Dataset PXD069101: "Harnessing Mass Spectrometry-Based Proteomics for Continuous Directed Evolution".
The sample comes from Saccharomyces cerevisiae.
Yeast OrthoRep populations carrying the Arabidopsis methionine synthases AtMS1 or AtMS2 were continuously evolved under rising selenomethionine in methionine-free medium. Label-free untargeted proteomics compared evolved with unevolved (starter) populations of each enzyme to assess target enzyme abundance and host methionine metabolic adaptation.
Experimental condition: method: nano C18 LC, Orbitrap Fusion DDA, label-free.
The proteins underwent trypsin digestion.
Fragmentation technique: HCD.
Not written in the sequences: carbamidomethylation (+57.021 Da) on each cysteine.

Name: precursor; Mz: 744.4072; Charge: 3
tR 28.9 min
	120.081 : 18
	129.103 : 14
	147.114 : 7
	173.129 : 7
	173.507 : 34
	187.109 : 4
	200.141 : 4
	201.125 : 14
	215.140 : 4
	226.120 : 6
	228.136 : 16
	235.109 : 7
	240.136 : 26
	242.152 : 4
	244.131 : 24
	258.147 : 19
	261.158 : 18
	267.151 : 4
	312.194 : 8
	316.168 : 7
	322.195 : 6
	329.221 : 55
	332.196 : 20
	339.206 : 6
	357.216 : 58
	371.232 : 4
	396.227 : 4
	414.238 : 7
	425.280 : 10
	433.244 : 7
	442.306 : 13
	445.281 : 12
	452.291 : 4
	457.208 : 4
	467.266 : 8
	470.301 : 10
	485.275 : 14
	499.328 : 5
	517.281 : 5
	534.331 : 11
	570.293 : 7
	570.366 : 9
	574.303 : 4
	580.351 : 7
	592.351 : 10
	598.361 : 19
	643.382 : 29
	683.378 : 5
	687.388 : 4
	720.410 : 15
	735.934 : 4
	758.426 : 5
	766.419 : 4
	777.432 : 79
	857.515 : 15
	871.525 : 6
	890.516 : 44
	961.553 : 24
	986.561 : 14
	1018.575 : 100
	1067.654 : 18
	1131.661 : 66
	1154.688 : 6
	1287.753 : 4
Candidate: ININDITFSNLEITPLTANK, probability 0.99
Modifications: none
Formula: C99H163N25O33
Mass error: +6.8 ppm
Matched intensity: 24%
Bond coverage: 10 of 19
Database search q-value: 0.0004
Protein: Alpha-agglutinin (SAG1, P20840)
Taxon: Saccharomyces cerevisiae
Neutral mass: 2230.200 Da
Peptide ends: one end was not made by the enzyme
Residues the ladder does not order: I1-N2, I3-D5, T7-L11, I13-T14, P15-L16
Matched peaks:
	120.081 : 18 Imm-F
	129.103 : 14 y1-H2O
	147.114 : 7 y1
	173.129 : 7 unknown
	173.507 : 34 unknown
	187.109 : 4 unknown
	200.141 : 4 a2
	201.125 : 14 unknown
	215.140 : 4 unknown
	226.120 : 6 unknown
	228.136 : 16 b2
	235.109 : 7 unknown
	240.136 : 26 unknown
	242.152 : 4 unknown
	244.131 : 24 y2-NH3
	258.147 : 19 unknown
	261.158 : 18 y2
	267.151 : 4 unknown
	312.194 : 8 ITP internal
	316.168 : 7 unknown
	322.195 : 6 y6 2+
	329.221 : 55 unknown
	332.196 : 20 y3
	339.206 : 6 unknown
	357.216 : 58 unknown
	371.232 : 4 unknown
	396.227 : 4 unknown
	414.238 : 7 unknown
	425.280 : 10 ITPL internal
	433.244 : 7 y4
	442.306 : 13 unknown
	445.281 : 12 unknown
	452.291 : 4 unknown
	457.208 : 4 NIND internal
	467.266 : 8 unknown
	470.301 : 10 unknown
	485.275 : 14 y9-NH3 2+
	499.328 : 5 unknown
	517.281 : 5 unknown
	534.331 : 11 unknown
	570.293 : 7 b5
	570.366 : 9 unknown
	574.303 : 4 unknown
	580.351 : 7 unknown
	592.351 : 10 unknown
	598.361 : 19 unknown
	643.382 : 29 y6
	683.378 : 5 b6
	687.388 : 4 unknown
	720.410 : 15 unknown
	735.934 : 4 unknown
	758.426 : 5 unknown
	766.419 : 4 b7-H2O
	777.432 : 79 unknown
	857.515 : 15 y8
	871.525 : 6 unknown
	890.516 : 44 unknown
	961.553 : 24 unknown
	986.561 : 14 y9
	1018.575 : 100 unknown
	1067.654 : 18 unknown
	1131.661 : 66 unknown
	1154.688 : 6 unknown
	1287.753 : 4 unknown